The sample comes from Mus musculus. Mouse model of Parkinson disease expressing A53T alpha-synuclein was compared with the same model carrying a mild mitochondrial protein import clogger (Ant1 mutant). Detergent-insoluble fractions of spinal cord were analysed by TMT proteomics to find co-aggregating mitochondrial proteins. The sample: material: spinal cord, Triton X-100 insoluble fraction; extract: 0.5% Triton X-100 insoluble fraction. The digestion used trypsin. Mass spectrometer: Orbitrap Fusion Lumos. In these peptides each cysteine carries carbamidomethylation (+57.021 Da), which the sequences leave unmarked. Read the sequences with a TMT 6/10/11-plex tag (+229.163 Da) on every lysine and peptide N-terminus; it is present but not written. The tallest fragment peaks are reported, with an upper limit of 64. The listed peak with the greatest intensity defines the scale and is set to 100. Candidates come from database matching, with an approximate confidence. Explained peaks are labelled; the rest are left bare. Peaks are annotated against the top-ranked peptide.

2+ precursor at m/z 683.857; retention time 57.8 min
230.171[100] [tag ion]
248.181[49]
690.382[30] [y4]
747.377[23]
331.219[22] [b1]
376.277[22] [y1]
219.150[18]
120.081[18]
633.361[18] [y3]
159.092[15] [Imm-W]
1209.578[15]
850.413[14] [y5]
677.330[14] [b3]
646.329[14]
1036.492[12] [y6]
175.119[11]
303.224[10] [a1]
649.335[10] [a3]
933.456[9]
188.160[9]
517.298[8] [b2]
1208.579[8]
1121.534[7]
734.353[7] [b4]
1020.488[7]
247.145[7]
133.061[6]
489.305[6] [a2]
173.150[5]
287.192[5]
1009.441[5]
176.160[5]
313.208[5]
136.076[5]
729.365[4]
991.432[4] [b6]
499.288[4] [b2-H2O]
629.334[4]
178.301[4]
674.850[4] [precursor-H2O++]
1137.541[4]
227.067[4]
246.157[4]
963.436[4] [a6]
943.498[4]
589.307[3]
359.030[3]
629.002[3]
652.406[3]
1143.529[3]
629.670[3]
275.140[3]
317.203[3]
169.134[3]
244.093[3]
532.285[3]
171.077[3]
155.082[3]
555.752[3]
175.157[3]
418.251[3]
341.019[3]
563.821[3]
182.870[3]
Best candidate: TWCGPCK 0.95
Modified residues: only the fixed ones
Theoretical neutral mass: 1365.6939 Da
Cleavages seen: 5 of 6
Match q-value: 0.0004
Peptide ends: one end was not made by the enzyme
Order not shown by the fragments: P5-C6